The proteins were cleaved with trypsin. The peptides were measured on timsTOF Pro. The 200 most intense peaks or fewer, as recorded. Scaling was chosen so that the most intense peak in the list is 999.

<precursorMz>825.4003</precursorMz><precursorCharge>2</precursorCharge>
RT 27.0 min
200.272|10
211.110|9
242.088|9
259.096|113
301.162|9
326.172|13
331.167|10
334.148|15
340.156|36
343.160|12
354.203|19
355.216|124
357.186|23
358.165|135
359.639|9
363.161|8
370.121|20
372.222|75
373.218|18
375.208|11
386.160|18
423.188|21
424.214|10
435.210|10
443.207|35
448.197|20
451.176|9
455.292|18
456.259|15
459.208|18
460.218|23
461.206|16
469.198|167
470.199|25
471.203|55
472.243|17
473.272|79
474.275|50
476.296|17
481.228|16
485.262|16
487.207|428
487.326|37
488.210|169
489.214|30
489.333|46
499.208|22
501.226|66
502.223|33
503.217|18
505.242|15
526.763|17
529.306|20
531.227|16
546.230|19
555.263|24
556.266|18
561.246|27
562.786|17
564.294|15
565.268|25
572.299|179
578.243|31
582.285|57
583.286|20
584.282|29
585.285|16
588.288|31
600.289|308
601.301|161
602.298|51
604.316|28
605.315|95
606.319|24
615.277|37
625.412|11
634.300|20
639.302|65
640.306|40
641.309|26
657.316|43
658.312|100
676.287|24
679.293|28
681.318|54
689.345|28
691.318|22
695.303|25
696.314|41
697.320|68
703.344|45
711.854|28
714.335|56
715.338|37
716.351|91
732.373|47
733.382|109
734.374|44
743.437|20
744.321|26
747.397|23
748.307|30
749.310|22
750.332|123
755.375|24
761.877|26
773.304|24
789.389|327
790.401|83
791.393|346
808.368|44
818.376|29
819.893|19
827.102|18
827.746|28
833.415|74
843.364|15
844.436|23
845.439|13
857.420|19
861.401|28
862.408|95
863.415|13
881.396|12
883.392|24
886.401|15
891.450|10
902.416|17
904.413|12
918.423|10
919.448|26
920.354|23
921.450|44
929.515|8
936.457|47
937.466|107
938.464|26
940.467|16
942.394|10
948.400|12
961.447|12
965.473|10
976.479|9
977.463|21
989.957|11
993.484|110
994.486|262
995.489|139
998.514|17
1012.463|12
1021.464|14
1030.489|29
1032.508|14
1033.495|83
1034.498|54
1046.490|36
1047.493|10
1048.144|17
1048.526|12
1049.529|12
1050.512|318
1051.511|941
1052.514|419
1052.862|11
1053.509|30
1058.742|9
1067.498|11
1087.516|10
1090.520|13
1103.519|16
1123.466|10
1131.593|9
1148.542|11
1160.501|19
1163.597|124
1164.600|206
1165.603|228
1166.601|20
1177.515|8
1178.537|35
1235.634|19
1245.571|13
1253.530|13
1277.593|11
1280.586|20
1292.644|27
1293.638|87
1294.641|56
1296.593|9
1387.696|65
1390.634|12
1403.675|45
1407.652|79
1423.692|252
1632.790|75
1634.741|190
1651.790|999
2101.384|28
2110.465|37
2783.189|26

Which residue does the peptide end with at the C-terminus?
Lysine (K).

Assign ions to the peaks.
  372.22 y3 +QPK
  473.27 y4 +T
  604.32 y5 +M
  732.37 y6 +Q
  789.39 y7 +G
  936.46 y8 +F
  993.48 y9 +G
  1050.51 y10 +G
  1163.60 y11 +I
  1292.64 y12 +E
  358.17 b3 +EVE
  487.21 b4 +E
  600.29 b5 +I
  657.32 b6 +G
  714.34 b7 +G
  861.40 b8 +F
  918.42 b9 +G
  1046.49 b10 +Q
  1177.52 b11 +M
  919.45 y8-NH3
  460.22 y8-NH3^2+
  976.48 y9-NH3
  1032.51 y10-H2O
  1033.50 y10-NH3
  1403.68 y13-H2O
  211.11 b2-H2O
  340.16 b3-H2O
  469.20 b4-H2O
  582.29 b5-H2O
  639.30 b6-H2O
  696.31 b7-H2O
  1160.50 b11-NH3
  459.21 a4
  572.30 a5
  833.42 a8
  375.21 int. IGGF
  489.21 int. QMTQ
  470.20 b4-H2O M+1
  474.28 y4 M+1
  488.21 b4 M+1
  583.29 b5-H2O M+1
  640.31 b6-H2O M+1
  641.31 b6-H2O M+2
  715.34 b7 M+1
  1034.50 y10-NH3 M+1
  1047.49 b10 M+1

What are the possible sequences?
1. EVEEIGGFGQMTQPK, 0.99

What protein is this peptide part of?
ATP synthase F1, delta subunit (AM587_10004039, W2HKT2), residues 32 to 46.

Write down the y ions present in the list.
y3, y4, y5, y6, y7, y8, y9, y10, y11 and y12.

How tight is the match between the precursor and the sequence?
With a calculated m/z of 825.3956, the error comes to +5.7 ppm.

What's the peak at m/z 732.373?
At m/z 732.373 the ion is y6, which denotes the last 6 residues (QMTQPK), charge 1+.